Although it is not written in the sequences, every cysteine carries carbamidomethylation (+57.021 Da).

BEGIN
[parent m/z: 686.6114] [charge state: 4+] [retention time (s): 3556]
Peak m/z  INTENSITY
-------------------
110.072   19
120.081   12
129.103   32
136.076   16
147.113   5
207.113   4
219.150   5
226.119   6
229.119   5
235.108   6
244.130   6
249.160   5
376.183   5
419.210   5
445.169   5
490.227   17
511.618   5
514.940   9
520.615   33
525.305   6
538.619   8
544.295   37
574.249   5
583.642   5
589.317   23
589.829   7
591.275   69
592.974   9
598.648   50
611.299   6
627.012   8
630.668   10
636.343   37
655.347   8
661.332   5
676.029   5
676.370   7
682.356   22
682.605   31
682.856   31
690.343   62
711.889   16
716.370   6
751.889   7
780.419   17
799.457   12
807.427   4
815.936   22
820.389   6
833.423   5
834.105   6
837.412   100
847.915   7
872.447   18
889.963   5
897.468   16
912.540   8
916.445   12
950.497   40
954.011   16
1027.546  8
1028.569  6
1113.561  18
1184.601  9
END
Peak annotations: y(7) = 837.412, y(5) = 591.275, y(6) = 690.343, b(15)+++ = 598.648, y(8) = 950.497, b(16)+++ = 636.343, b(14)+++ = 544.295, b(13)+++ = 520.615, y(1)-H2O = 129.103, prec-NH3++++ iso2 = 682.856, prec-NH3++++ iso1 = 682.605, b(14)++ = 815.936, prec-NH3++++ = 682.356, immonium H = 110.072, y(22)+++ = 872.447, y(9) = 1113.561, b(13)++ = 780.419, y(4) = 490.227, b(12)++ = 711.889, immonium Y = 136.076, b(16)++ = 954.011, b(15)++ = 897.468, y(15)++ = 916.445, immonium F = 120.081, b(7) = 799.457, y(10) = 1184.601, b(8) = 912.540, b(17)++ = 1027.546, b(11)++ = 655.347, y(14)++ = 847.915, b(10)++ = 589.829, y(21)+++ = 834.105, b(9)++ = 525.305, y(7)-NH3 = 820.389, b(2) = 244.130, AY internal = 235.108, y(15)+++ = 611.299, b(2)-H2O = 226.119, y(3) = 376.183, y(5)-NH3 = 574.249, TNND internal = 445.169, DL internal = 229.119, y(11)++ = 661.332, y(7)++ = 419.210, y(1) = 147.113, AY-CO internal = 207.113, b(14)-NH3++ = 807.427
Peptide: KDLVETLLHEMIHAYLFVTNNDK (very strong)
Modified residues: none
Formula: C124H195N31O37S
Error: +4.2 ppm
Explained intensity: 88%
Protein match: DNA-dependent metalloprotease SPRTN (SPRTN, Q9H040)
Organism: Homo sapiens
Precursor neutral mass: 2742.416 Da
Residues whose order the peaks leave open: L3-L7, N21-D22

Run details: Source organism: Homo sapiens. Digest: trypsin. Note that fragmentation was by HCD.